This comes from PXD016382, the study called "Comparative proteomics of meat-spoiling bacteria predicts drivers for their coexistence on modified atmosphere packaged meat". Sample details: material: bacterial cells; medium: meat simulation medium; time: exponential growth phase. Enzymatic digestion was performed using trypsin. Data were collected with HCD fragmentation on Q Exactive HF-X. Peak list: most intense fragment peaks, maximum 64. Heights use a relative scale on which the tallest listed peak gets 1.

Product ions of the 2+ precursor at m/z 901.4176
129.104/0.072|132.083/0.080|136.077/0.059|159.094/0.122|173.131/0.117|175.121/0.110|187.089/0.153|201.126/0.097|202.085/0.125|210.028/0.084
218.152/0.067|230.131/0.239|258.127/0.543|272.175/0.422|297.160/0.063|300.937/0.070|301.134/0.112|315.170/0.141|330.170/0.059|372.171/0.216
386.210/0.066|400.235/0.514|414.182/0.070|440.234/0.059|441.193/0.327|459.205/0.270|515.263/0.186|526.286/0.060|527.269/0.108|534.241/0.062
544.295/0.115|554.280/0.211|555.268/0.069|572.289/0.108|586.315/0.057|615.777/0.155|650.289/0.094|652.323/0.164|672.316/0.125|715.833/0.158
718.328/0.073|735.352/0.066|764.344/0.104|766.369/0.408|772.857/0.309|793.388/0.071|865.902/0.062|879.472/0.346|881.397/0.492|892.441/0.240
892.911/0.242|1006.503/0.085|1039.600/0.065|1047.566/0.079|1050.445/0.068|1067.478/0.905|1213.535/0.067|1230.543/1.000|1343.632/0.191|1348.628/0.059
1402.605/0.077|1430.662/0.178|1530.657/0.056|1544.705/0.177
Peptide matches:
  AWNSLYWDNHDQPR, very high
PTMs: none
Formula: C81H108N24O24
Theoretical neutral mass: 1800.7968 Da
Mass error: +13.2 ppm
Intensity explained: 79%
Backbone bonds with an ion: 13 of 13
Order not shown by the fragments: none
Fragment annotation:
129.104/0.072 (unknown)|132.083/0.080 (unknown)|136.077/0.059 (imm Y)|159.094/0.122 (imm W)|173.131/0.117 (internal SL-CO)|175.121/0.110 (y1)|187.089/0.153 (unknown)|201.126/0.097 (internal SL)|202.085/0.125 (internal NS)|210.028/0.084 (unknown)
218.152/0.067 (unknown)|230.131/0.239 (a2)|258.127/0.543 (b2)|272.175/0.422 (y2)|297.160/0.063 (internal NSL-H2O)|300.937/0.070 (unknown)|301.134/0.112 (internal WN)|315.170/0.141 (internal NSL)|330.170/0.059 (unknown)|372.171/0.216 (b3)
386.210/0.066 (unknown)|400.235/0.514 (y3)|414.182/0.070 (unknown)|440.234/0.059 (unknown)|441.193/0.327 (unknown)|459.205/0.270 (b4)|515.263/0.186 (y4)|526.286/0.060 (unknown)|527.269/0.108 (unknown)|534.241/0.062 (y8++)
544.295/0.115 (a5)|554.280/0.211 (b5-H2O)|555.268/0.069 (b5-NH3)|572.289/0.108 (b5)|586.315/0.057 (unknown)|615.777/0.155 (y9++)|650.289/0.094 (unknown)|652.323/0.164 (y5)|672.316/0.125 (y10++)|715.833/0.158 (y11++)
718.328/0.073 (b6-NH3)|735.352/0.066 (b6)|764.344/0.104 (y12-NH3++)|766.369/0.408 (y6)|772.857/0.309 (y12++)|793.388/0.071 (unknown)|865.902/0.062 (y13++)|879.472/0.346 (unknown)|881.397/0.492 (y7)|892.441/0.240 (unknown)
892.911/0.242 (p-NH3++)|1006.503/0.085 (unknown)|1039.600/0.065 (unknown)|1047.566/0.079 (unknown)|1050.445/0.068 (y8-NH3)|1067.478/0.905 (y8)|1213.535/0.067 (unknown)|1230.543/1.000 (y9)|1343.632/0.191 (y10)|1348.628/0.059 (unknown)
1402.605/0.077 (b11)|1430.662/0.178 (y11)|1530.657/0.056 (b12)|1544.705/0.177 (y12)